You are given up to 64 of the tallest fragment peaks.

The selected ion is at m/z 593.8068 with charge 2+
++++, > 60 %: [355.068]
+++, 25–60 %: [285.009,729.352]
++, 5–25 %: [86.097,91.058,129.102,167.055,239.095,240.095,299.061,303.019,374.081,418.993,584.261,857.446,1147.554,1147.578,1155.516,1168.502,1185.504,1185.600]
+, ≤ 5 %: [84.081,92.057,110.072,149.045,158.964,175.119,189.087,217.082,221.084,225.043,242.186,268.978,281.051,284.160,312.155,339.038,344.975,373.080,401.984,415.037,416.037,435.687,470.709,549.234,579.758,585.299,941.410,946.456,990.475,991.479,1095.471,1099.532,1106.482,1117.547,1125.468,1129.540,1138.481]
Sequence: DTIKPEQAER
Chance of being right: 0.90
PTMs: none | Formula: C49H83N15O19 | Calculated monoisotopic mass: 1185.5990 Da | Explained intensity: 14% | Source protein: Chaperone protein DnaK (dnaK, A0A060HMF2) | Organism: Nitrososphaera viennensis | Neutral mass: 1185.599 Da
Annotation: {"y1 +R": 175.119, "y6": 729.352, "y7 +K": 857.446, "b2 +DT": 217.082, "b3-H2O": 312.155, "a2": 189.087, "prec-NH3^2+": 585.299, "immonium K-NH3": 84.081, "immonium L/I": 86.097}

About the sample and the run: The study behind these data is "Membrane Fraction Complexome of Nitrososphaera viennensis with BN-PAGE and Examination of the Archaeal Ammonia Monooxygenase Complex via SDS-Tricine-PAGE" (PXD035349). The biological material was derived from Nitrososphaera viennensis EN76. Sample details: strain: EN76; material: membrane fraction; medium: freshwater medium with ammonium chloride and pyruvate; setting: continuous bioreactor culture; extract: n-dodecyl-beta-D-maltoside solubilised membrane proteins, gel bands. The proteins had been digested by trypsin. Data were collected on Q Exactive HF. Fragment m/z values are singly charged equivalents where a charge could be assigned, and as recorded otherwise.